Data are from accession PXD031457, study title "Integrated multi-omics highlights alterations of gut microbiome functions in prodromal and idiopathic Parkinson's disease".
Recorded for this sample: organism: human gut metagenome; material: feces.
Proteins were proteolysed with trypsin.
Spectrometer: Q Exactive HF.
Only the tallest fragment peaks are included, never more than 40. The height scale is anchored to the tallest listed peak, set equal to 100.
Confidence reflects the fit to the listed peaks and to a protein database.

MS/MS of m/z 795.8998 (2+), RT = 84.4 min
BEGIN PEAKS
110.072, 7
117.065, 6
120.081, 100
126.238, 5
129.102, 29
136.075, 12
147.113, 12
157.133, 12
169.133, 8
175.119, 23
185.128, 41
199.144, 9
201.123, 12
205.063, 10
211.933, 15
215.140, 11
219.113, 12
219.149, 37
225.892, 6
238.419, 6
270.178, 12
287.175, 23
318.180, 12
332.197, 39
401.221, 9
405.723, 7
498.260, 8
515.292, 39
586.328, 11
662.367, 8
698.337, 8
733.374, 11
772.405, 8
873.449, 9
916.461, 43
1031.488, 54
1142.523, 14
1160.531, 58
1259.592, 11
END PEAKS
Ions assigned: {"imm(F)": 120.081, "y11": 1160.531, "y10": 1031.488, "y9": 916.461, "b2": 185.128, "b3": 332.197, "y5": 515.292, "y1": 175.119, "y11-H2O": 1142.523, "a2": 157.133, "AF internal": 219.113, "AFV internal": 318.180, "y6": 586.328, "y12": 1259.592, "y7": 772.405, "y5-NH3": 498.260}
Suggested sequence: IAFVEN(deam)GSWAPTAAR (99%)
Elemental formula: C72H107N19O22 | Theoretical neutral mass: 1589.7838 Da | Precursor error: +0.8 ppm | Share of listed intensity explained: 64% | Bond coverage: 9 of 14